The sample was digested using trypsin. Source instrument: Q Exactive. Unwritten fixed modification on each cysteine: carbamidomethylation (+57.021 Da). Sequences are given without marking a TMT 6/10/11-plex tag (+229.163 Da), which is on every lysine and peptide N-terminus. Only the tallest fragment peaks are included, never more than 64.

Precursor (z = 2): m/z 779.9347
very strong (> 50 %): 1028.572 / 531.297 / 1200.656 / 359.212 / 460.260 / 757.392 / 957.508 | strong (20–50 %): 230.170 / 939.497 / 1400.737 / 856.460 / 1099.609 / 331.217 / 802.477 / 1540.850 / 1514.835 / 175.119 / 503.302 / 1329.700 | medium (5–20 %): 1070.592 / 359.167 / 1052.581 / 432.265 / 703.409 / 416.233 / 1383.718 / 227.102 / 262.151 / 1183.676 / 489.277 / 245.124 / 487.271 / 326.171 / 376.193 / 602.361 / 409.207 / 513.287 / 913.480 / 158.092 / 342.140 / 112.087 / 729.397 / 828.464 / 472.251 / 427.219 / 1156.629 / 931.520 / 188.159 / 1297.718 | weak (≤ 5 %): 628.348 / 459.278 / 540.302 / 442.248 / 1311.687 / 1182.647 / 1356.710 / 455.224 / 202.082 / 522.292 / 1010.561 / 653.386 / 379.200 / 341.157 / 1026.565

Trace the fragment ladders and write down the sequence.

The precursor's neutral mass is 1557.855 Da, given m/z 779.9347 and charge 2+.

The y series is read from the C-terminus and starts from water plus a proton (19.018):
y1 175.119: +156.101 = R
y2 262.151: +87.032 = S
y3 376.193: +114.042 = N
y4 489.277: +113.084 = L/I
y5 602.361: +113.084 = L/I
y6 703.409: +101.048 = T
y7 802.477: +99.068 = V
y8 931.520: +129.043 = E
y9 1028.572: +97.052 = P
y10 1099.609: +71.037 = A
y11 1200.656: +101.047 = T
What remains between the final y ion and the whole peptide (MH+)? 358.21 = E with the terminal +229.16

Here is the b series, read from the N-terminus and starting from a proton (1.007):
b1 359.212: +358.205 = E with the terminal +229.16
b2 460.260: +101.048 = T
b3 531.297: +71.037 = A
b4 628.348: +97.051 = P
b5 757.392: +129.044 = E
b6 856.460: +99.068 = V
b7 957.508: +101.048 = T
b8 1070.592: +113.084 = L/I
b9 1183.676: +113.084 = L/I
b10 1297.718: +114.042 = N
MH+ - H2O - last b ion: 243.13 = tentatively R + S, order unknown

The peptide in the match is ETAPEVTLLNSR, at 1557.857 Da by calculation. The masses do not tell L from I, so that choice is not read from the ladders.

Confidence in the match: 0.99
Fragment ions: 112.09 -> imm. R-NH3 | 158.09 -> y1-NH3 | 175.12 -> y1 | 202.08 -> internal NS | 227.10 -> internal PE | 230.17 -> whole tag | 245.12 -> y2-NH3 | 262.15 -> y2 | 326.17 -> internal PEV | 331.22 -> a1 | 359.17 -> y3-NH3 | 359.21 -> b1 | 376.19 -> y3 | 427.22 -> internal PEVT | 432.27 -> a2 | 442.25 -> b2-H2O | 460.26 -> b2 | 472.25 -> y4-NH3 | 489.28 -> y4 | 503.30 -> a3 | 513.29 -> b3-H2O | 531.30 -> b3 | 540.30 -> internal PEVTL | 602.36 -> y5 | 628.35 -> b4 | 653.39 -> internal PEVTLL | 703.41 -> y6 | 729.40 -> a5 | 757.39 -> b5 | 802.48 -> y7 | 828.46 -> a6 | 856.46 -> b6 | 931.52 -> y8 | 939.50 -> b7-H2O | 957.51 -> b7 | 1010.56 -> y9-H2O | 1028.57 -> y9 | 1052.58 -> b8-H2O | 1070.59 -> b8 | 1099.61 -> y10 | 1182.65 -> y11-H2O | 1183.68 -> b9 | 1200.66 -> y11 | 1297.72 -> b10